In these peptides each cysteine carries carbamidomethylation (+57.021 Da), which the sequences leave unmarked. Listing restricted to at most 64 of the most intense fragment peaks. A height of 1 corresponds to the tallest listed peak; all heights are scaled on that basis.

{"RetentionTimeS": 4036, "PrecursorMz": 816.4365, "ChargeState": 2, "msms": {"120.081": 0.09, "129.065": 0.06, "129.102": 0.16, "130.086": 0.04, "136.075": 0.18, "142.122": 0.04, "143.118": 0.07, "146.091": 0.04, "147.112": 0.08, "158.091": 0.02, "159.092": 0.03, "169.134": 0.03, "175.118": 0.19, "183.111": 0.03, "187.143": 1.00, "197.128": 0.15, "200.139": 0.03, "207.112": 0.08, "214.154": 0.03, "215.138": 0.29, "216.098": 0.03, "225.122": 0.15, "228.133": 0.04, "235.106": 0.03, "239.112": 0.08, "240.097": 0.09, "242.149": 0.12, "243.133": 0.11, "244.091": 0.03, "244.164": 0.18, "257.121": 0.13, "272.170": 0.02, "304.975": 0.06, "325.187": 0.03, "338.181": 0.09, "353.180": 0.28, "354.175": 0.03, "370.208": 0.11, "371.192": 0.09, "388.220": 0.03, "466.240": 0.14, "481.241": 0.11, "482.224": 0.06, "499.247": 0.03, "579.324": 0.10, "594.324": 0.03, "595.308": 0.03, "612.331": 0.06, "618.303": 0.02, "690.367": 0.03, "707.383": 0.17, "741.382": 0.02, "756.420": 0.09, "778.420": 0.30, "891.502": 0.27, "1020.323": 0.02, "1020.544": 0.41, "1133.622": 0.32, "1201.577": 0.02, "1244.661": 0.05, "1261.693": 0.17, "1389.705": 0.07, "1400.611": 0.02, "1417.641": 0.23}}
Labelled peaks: y1 = 175.118, y2 = 338.181, y3 = 466.240, y4 = 579.324, y5 = 707.383, y6 = 778.420, y7 = 891.502, y8 = 1020.544, y9 = 1133.622, y10 = 1261.693, b2 = 243.133, b3 = 371.192, b4 = 499.247, b5 = 612.331, b6 = 741.382, y1-NH3 = 158.091, y10-NH3 = 1244.661, b2-H2O = 225.122, b3-H2O = 353.180, b4-H2O = 481.241, b4-NH3 = 482.224, b5-H2O = 594.324, b5-NH3 = 595.308, a2 = 215.138, int LQ-CO = 214.154, int LQ = 242.149, int QQ = 257.121, int LQQ = 370.208, Imm-Y = 136.075
Candidates:
1) ELQQLELAQIQYR (prob. 99%)
Monoisotopic mass: 1630.8679 Da
Error: -5.8 ppm
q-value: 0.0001
Protein: Transcription initiation factor TFIID subunit 4B (Taf4b, G5E8Z2)
Position in protein: 761-773
Order taken from the database: E1-L2

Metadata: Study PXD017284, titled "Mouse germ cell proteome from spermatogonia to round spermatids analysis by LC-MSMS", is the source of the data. The sample was sourced from Mus musculus. Conditions of this sample: material: male germ cells; fraction: fraction 2. Peptides were produced with trypsin as the protease. Spectra were acquired by HCD fragmentation; the instrument was Q Exactive HF.